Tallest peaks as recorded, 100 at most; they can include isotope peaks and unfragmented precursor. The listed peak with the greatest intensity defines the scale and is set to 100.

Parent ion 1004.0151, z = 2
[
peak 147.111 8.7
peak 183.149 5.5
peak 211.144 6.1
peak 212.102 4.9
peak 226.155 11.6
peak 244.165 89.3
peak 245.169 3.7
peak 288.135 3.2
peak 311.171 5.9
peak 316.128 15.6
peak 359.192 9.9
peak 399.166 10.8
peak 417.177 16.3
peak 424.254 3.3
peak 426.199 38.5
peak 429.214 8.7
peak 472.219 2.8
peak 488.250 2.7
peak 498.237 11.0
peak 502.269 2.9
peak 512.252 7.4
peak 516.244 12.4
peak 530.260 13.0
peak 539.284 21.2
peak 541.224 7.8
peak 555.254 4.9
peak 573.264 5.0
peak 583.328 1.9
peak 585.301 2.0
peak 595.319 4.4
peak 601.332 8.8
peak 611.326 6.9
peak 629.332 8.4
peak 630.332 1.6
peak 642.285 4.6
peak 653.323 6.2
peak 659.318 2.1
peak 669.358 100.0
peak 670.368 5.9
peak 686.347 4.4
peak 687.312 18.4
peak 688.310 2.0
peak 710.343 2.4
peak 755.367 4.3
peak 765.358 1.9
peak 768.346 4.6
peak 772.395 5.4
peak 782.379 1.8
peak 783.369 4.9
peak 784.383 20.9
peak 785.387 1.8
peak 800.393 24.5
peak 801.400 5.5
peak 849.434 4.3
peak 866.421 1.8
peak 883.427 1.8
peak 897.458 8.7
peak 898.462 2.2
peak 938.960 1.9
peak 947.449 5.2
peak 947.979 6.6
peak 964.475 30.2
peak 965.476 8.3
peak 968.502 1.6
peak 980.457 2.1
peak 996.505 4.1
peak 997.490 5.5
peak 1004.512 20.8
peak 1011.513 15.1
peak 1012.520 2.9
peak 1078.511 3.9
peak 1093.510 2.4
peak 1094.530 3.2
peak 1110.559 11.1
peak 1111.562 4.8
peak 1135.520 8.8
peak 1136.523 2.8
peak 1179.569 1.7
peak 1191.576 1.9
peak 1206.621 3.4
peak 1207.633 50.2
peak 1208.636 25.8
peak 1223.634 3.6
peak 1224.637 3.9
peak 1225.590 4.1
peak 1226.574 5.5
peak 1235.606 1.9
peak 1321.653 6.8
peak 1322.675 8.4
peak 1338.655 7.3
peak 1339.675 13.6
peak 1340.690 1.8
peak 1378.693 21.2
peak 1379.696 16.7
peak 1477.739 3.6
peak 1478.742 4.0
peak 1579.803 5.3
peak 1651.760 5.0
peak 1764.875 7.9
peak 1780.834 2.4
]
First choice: IPW(+31.99)TVGNPVNIDPNVDPK 90%
Calculated mass: 2006.0109 Da
Precursor mass error: +2.4 ppm
Intensity explained: 76%
Cleavages seen: 14 of 17
Source protein: Multicopper oxidase (SMACR_03042, A0A8S8ZTW7)
Stretches of unproven order: I1-P2, P13-V15
Assignments:
y(1): 147.111
a(2): 183.149
b(2): 211.144
NP internal: 212.102
y(2)-H2O: 226.155
y(2): 244.165
y(2) iso1: 245.169
PW(+31.99)-CO internal: 288.135
NPV internal: 311.171
PW(+31.99) internal: 316.128
y(3): 359.192
PW(+31.99)T-H2O internal: 399.166
PW(+31.99)T internal: 417.177
PVNI internal: 424.254
DPNV internal: 426.199
b(3): 429.214
a(4): 502.269
b(4)-H2O: 512.252
PW(+31.99)TV internal: 516.244
b(4): 530.260
PVNID internal: 539.284
PW(+31.99)TVG internal: 573.264
y(11)-H2O(2+): 595.319
a(5): 601.332
b(5)-H2O: 611.326
b(5): 629.332
b(5) iso1: 630.332
y(6): 669.358
b(6): 686.347
PW(+31.99)TVGN internal: 687.312
PW(+31.99)TVGN internal iso1: 688.310
a(7): 772.395
b(7)-H2O: 782.379
b(7)-NH3: 783.369
y(7): 784.383
y(7) iso1: 785.387
b(7): 800.393
b(7) iso1: 801.400
b(8): 897.458
b(8) iso1: 898.462
y(17)-NH3(2+): 938.960
b(9): 996.505
y(9): 1011.513
y(9) iso1: 1012.520
b(10)-NH3: 1093.510
b(10): 1110.559
b(10) iso1: 1111.562
b(11)-NH3: 1206.621
y(11): 1207.633
y(11) iso1: 1208.636
b(11): 1223.634
b(11) iso1: 1224.637
y(12): 1321.653
b(12): 1338.655
y(13): 1378.693
y(13) iso1: 1379.696
y(14): 1477.739
y(14) iso1: 1478.742

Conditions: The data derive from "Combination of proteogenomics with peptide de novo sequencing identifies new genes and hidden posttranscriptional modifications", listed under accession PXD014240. The analysed material came from Sordaria macrospora. Conditions of this sample: strain: R19027 (wild type); genotype: wild type; genome: PRJNA391581; material: mycelium; time: 7 days; medium: BMM liquid medium; method: trypsin digestion, pH 8. The protein sample was treated with trypsin for digestion.